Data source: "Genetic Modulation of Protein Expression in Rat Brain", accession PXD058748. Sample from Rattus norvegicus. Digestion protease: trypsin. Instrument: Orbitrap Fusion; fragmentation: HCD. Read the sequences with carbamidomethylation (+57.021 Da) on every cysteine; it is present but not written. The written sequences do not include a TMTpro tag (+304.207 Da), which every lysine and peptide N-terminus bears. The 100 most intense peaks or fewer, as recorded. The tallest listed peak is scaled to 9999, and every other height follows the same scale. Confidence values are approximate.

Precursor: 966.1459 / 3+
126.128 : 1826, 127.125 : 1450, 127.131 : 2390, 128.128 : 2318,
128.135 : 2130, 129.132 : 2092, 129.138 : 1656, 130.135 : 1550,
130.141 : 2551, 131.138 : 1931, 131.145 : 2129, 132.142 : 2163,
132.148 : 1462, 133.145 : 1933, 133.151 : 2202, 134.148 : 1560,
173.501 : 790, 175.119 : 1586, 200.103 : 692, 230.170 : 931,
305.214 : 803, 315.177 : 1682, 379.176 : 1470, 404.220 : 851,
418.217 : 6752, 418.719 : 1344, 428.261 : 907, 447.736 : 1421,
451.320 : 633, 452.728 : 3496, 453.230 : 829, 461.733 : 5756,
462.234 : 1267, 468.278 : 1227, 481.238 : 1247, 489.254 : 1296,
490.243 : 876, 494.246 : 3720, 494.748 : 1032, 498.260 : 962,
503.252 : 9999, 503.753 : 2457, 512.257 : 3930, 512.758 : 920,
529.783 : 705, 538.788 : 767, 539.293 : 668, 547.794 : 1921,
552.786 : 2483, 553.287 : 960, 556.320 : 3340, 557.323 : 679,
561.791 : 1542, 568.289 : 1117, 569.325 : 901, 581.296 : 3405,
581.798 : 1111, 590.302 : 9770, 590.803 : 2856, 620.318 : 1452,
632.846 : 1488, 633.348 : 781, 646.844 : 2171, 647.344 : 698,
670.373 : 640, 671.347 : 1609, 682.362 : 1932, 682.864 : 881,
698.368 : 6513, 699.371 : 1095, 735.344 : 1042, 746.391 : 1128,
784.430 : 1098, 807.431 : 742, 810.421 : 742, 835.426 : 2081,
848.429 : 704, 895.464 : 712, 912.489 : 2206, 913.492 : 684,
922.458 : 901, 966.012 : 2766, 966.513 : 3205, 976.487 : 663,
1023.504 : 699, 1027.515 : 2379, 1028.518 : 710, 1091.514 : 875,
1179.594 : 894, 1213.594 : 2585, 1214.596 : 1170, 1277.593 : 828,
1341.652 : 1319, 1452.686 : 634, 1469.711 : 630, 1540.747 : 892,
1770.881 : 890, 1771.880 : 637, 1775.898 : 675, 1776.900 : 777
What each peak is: y1+ +R at 175.119, y3+ +GM(+15.99) at 379.176, y5+ +QL at 620.318, y6+ +D at 735.344, y7+ +L at 848.429, y8+ +Q at 976.487, y9+ +D at 1091.514, y10+ +W at 1277.593, b1+ +Y at 468.278, b2+ +T at 569.325, b3+ +E at 698.368, b4+ +H at 835.426, b4++ at 418.217, b5+ +S at 922.458, b5++ at 461.733, b6+ +T at 1023.504, b6++ at 512.257, b7++ +V at 561.791, b8+ +G at 1179.594, b8++ at 590.302, b9++ +L at 646.844, b10++ +A at 682.362, b11++ +Q at 746.391, b12++ +Q at 810.421, y3-CH4SO+ at 315.177, y4-CH4SO+ at 428.261, y5-CH4SO+ at 556.320, y6-CH4SO+ at 671.347, y7-CH4SO+ at 784.430, y8-CH4SO+ at 912.489, y9-CH4SO+ at 1027.515, y10-CH4SO+ at 1213.594, y11-CH4SO+ at 1341.652, y12-CH4SO+ at 1469.711, y13-CH4SO+ at 1540.747, b5-H2O++ at 452.728, b6-H2O++ at 503.252, b7-H2O++ at 552.786, b8-H2O++ at 581.296, a3+ at 670.373, a4+ at 807.431, int(AQ) at 200.103, tag ion at 305.214, reporter ion at 126.128, reporter ion at 127.125, reporter ion at 127.131, reporter ion at 128.128, reporter ion at 128.135, reporter ion at 129.132, reporter ion at 129.138, reporter ion at 130.135, reporter ion at 130.141, reporter ion at 131.138, reporter ion at 131.145, reporter ion at 132.142, reporter ion at 132.148, reporter ion at 133.145, reporter ion at 133.151, reporter ion at 134.148, b4++ isotope at 418.719, b5-H2O++ isotope at 453.230, b5++ isotope at 462.234, b6-H2O++ isotope at 503.753, b6++ isotope at 512.758, b7-H2O++ isotope at 553.287, y5-CH4SO+ isotope at 557.323, b8-H2O++ isotope at 581.798, b8++ isotope at 590.803, b9++ isotope at 647.344, b10++ isotope at 682.864, b3+ isotope at 699.371, y8-CH4SO+ isotope at 913.492, y9-CH4SO+ isotope at 1028.518, y10-CH4SO+ isotope at 1214.596
Proposed peptide: YTEHSTVGLAQQWDQLDQLGM(+15.99)R
How sure: firm, 99%
Alternatives: n/a
Mods: oxidation on M21
Molecular formula: C119[13C]7H195N33[15N]2O41S
Error: +0.4 ppm
Intensity explained: 82%
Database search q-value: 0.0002